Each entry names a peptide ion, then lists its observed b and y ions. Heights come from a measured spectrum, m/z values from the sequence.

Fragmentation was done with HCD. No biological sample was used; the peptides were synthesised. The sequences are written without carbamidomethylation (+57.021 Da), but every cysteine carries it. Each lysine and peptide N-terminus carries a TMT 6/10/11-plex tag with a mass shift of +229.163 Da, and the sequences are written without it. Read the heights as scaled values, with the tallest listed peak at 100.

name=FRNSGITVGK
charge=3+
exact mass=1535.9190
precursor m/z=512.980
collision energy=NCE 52
267.17 : 19 "b2^2"
324.19 : 6 "b3^2"
367.71 : 8 "b4^2"
376.28 : 27 "y1"
377.24 : 34 "b1"
396.22 : 21 "b5^2"
433.30 : 100 "y2"
452.76 : 5 "b6^2"
532.37 : 23 "y3"
533.34 : 9 "b2"
633.41 : 13 "y4"
647.38 : 4 "b3"
734.41 : 5 "b4"
791.44 : 11 "b5"
904.52 : 3 "b6"
1005.57 : 2 "b7"
END

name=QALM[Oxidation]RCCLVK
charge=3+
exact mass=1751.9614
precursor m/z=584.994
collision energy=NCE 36
358.23 : 40 "b1"
374.73 : 1 "y4^2"
376.28 : 100 "y1"
423.25 : 10 "b5^2"
429.27 : 38 "b2"
454.75 : 4 "y5^2"
475.34 : 96 "y2"
503.26 : 4 "b6^2"
532.80 : 17 "y6^2"
542.35 : 55 "b3"
583.28 : 5 "b7^2"
588.43 : 46 "y3"
639.82 : 6 "b8^2"
662.86 : 3 "y8^2"
689.39 : 15 "b4"
698.38 : 15 "y9^2"
748.46 : 35 "y4"
908.49 : 32 "y5"
1377.70 : 17 "b9"
END

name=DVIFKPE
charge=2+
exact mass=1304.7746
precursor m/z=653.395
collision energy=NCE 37
245.11 : 18 "y2"
345.20 : 64 "b1"
444.27 : 64 "b2"
531.34 : 100 "b5^2"
557.35 : 61 "b3"
602.37 : 27 "y3"
704.42 : 37 "b4"
749.44 : 32 "y4"
862.52 : 18 "y5"
961.59 : 13 "y6"
END

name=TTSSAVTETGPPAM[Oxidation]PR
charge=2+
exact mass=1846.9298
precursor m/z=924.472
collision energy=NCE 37
175.12 : 11 "y1"
272.17 : 37 "y2"
331.22 : 56 "b1"
419.21 : 2 "y3"
432.27 : 30 "b2"
519.30 : 26 "b3"
586.29 : 2 "y11^2"
587.30 : 2 "y5"
606.33 : 42 "b4"
677.37 : 100 "b5"
684.35 : 8 "y6"
741.37 : 7 "y7"
776.44 : 67 "b6"
842.42 : 8 "y8"
877.48 : 38 "b7"
971.46 : 3 "y9"
1006.53 : 39 "b8"
1072.51 : 8 "y10"
1107.57 : 55 "b9"
1164.59 : 47 "b10"
1171.58 : 3 "y11"
1242.61 : 3 "y12"
1261.65 : 4 "b11"
1329.65 : 3 "y13"
1358.70 : 2 "b12"
1416.68 : 3 "y14"
1429.74 : 9 "b13"
1517.73 : 4 "y15"
END

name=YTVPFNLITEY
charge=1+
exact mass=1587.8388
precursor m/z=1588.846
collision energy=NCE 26
393.23 : 5 "b1"
494.28 : 19 "b2"
593.35 : 97 "b3"
690.40 : 3 "b4"
837.47 : 16 "b5"
951.51 : 34 "b6"
996.50 : 39 "y8"
1064.60 : 67 "b7"
1095.57 : 6 "y9"
1177.68 : 100 "b8"
1196.62 : 3 "y10"
1278.73 : 34 "b9"
1407.77 : 62 "b10"
END

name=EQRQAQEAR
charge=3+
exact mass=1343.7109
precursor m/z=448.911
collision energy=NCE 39
175.12 : 42 "y1"
246.16 : 77 "y2"
359.21 : 36 "b1"
375.20 : 16 "y3"
421.74 : 10 "b5^2"
485.77 : 57 "b6^2"
487.27 : 16 "b2"
493.76 : 48 "y8^2"
503.26 : 23 "y4"
550.29 : 100 "b7^2"
574.29 : 24 "y5"
585.81 : 20 "b8^2"
643.37 : 12 "b3"
702.35 : 33 "y6"
END